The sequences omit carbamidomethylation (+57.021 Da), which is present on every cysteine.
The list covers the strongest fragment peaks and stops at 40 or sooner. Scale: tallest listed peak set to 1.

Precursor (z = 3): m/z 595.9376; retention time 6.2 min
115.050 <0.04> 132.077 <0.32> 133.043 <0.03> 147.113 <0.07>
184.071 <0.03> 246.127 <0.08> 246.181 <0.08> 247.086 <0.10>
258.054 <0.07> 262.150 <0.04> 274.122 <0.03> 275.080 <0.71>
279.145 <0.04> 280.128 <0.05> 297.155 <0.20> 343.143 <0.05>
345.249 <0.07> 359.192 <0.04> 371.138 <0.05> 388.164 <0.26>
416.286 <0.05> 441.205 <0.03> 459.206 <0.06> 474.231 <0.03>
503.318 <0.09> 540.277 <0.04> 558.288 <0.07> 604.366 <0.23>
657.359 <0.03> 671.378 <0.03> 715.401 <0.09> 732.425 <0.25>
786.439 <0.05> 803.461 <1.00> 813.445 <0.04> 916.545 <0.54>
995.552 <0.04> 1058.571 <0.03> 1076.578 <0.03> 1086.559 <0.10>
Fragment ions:
262.150,y2
474.231,y4
133.043,immonium C(cam)
What it could be: {"THSFENVSCHLPDSR": 0.60, "anything else": 0.40}
Observed mass: 1784.791 Da

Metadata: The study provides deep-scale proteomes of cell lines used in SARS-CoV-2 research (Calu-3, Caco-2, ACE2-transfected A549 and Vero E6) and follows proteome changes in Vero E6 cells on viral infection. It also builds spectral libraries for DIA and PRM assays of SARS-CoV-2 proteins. The digest was prepared with trypsin. Instrument | Orbitrap Fusion Lumos.